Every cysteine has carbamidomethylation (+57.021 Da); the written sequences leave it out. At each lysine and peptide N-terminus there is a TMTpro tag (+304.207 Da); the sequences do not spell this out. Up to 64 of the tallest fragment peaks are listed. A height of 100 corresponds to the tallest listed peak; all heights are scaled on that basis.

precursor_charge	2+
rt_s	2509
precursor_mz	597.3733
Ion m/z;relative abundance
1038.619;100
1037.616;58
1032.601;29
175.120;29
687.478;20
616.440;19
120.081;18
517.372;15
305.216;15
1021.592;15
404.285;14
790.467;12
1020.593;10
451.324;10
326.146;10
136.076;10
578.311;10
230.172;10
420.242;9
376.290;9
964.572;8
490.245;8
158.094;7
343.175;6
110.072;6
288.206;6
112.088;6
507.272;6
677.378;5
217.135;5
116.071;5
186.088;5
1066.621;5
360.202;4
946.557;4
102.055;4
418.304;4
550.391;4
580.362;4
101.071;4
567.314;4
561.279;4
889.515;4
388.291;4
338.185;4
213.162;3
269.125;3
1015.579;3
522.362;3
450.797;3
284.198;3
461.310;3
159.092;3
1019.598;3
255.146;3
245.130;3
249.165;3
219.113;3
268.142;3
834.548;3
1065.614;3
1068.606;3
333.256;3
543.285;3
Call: VLVAFGQR (prob. 99%)
Molecular formula: C49[13C]7H93N13[15N]2O13; Calculated monoisotopic mass: 1192.7253 Da; Mass error: +5.7 ppm; Bonds covered: 6 of 7; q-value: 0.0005; Observed mass: 1192.732 Da
Fragment matches:
m/z 101.071: imm. Q
m/z 112.088: imm. R-NH3
m/z 120.081: imm. F
m/z 158.094: y_1-NH3
m/z 175.120: y_1
m/z 284.198: int(LVA)
m/z 305.216: cleaved tag
m/z 343.175: y_3-NH3
m/z 360.202: y_3
m/z 376.290: a_1
m/z 404.285: b_1
m/z 490.245: y_4-NH3
m/z 507.272: y_4
m/z 517.372: b_2
m/z 561.279: y_5-NH3
m/z 578.311: y_5
m/z 616.440: b_3
m/z 677.378: y_6
m/z 687.478: b_4
m/z 790.467: y_7
m/z 834.548: b_5

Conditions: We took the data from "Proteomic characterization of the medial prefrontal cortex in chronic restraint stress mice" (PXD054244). The specimen is from Mus musculus. The sample: material: medial prefrontal cortex. The digest was prepared with trypsin. Instrument for these spectra: Orbitrap Fusion Lumos.